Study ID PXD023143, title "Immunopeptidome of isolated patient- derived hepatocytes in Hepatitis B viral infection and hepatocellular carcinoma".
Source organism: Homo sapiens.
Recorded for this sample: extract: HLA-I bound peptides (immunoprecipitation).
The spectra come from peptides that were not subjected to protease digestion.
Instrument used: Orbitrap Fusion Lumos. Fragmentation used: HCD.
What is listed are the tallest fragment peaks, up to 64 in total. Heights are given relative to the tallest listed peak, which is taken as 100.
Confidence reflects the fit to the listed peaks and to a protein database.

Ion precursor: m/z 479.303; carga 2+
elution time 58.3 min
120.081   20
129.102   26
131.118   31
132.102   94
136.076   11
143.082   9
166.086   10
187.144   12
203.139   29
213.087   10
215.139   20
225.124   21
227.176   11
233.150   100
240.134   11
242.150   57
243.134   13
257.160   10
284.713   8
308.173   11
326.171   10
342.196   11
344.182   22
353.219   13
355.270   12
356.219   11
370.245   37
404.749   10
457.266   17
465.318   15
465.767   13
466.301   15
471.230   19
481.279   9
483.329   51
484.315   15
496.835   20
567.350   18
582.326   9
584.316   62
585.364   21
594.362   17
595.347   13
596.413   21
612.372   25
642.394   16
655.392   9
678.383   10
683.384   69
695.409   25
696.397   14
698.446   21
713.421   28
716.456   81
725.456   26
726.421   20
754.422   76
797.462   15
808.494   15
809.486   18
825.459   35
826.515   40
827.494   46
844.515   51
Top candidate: IQKIIETL
How sure: 0.99
Mods: none
Chemical formula: C44H80N10O13
Calculated monoisotopic mass: 956.5906 Da
Share of listed intensity explained: 50%
Source protein: Prefoldin subunit 2 (PFDN2, Q9UHV9)
Observed mass: 956.591 Da
Order not fixed by the main ion series: none
What each peak is:
* 132.102 = y(1)
* 233.150 = y(2)
* 716.456 = y(6)
* 844.515 = y(7)
* 242.150 = b(2)
* 370.245 = b(3)
* 483.329 = b(4)
* 596.413 = b(5)
* 725.456 = b(6)
* 215.139 = y(2)-H2O
* 344.182 = y(3)-H2O
* 457.266 = y(4)-H2O
* 698.446 = y(6)-H2O
* 827.494 = y(7)-NH3
* 225.124 = b(2)-NH3
* 353.219 = b(3)-NH3
* 465.318 = b(4)-H2O
* 466.301 = b(4)-NH3
* 808.494 = b(7)-H2O
* 404.749 = b(7)-H2O++
* 227.176 = internal-II
* 243.134 = internal-IE
* 257.160 = internal-QK
* 355.270 = internal-KII
* 356.219 = internal-IIE
* 484.315 = internal-KIIE
Another precursor seems to contribute: RQADIVAAL [z=2] - y(2) 203.139, b(4) 471.230, b(5) 584.316, b(6) 683.384, b(7) 754.422, b(8) 825.459